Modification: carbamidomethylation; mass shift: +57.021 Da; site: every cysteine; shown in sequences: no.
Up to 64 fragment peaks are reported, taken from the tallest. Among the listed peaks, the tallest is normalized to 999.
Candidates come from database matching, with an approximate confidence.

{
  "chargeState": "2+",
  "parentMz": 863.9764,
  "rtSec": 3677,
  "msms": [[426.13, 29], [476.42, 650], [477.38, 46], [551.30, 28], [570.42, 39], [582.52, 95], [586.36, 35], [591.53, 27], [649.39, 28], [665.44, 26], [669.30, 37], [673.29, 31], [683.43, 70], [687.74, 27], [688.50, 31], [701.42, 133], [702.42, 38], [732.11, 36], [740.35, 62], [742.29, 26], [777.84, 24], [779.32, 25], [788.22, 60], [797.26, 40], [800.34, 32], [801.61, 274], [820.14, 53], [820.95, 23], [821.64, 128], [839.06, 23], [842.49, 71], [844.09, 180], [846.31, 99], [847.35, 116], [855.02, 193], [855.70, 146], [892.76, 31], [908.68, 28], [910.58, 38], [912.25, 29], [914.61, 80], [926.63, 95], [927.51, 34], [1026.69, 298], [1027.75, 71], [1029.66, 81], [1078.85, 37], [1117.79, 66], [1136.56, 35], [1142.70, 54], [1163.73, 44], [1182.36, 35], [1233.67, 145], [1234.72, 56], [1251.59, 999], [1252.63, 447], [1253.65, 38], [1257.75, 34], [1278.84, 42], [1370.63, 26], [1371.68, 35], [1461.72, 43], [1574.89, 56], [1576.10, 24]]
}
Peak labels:
476.42,y4+
477.38,y4+ iso1
582.52,y10++
591.53,y5+
701.42,b6+
702.42,b6+ iso1
801.61,y7+
855.02,parent-H2O++
926.63,b8+
927.51,b8+ iso1
1026.69,y9+
1027.75,y9+ iso1
1136.56,b10+
1163.73,y10+
1233.67,b11-H2O+
1251.59,b11+
1252.63,b11+ iso1
1278.84,y11+
1461.72,b13+
1574.89,b14+
Peptide candidates: {"FTISDHPQPIDPLLK(+6)": "near certain"}
Mods: a heavy SILAC label on K15
Monoisotopic mass: 1725.9397 Da
Mass error: -0.8 ppm
Bonds covered: 8 of 14
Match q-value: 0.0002
From protein: Cullin-associated NEDD8-dissociated protein 1 (Cand1, Q6ZQ38)
Location: 991-1005
Measured neutral mass: 1725.938 Da

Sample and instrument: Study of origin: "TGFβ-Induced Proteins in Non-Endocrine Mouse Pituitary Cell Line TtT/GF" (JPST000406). The sample was taken from Mus musculus. Experimental condition: strain: TtT/GF; material: cultured cells; silac mix: vehicle (light) and SB431542 TGFβ receptor I inhibitor (heavy); fraction: fraction 8. The proteins underwent trypsin digestion. Tandem mass spectra were obtained on LTQ Orbitrap. Expect fragment mass errors of up to 0.5 m/z.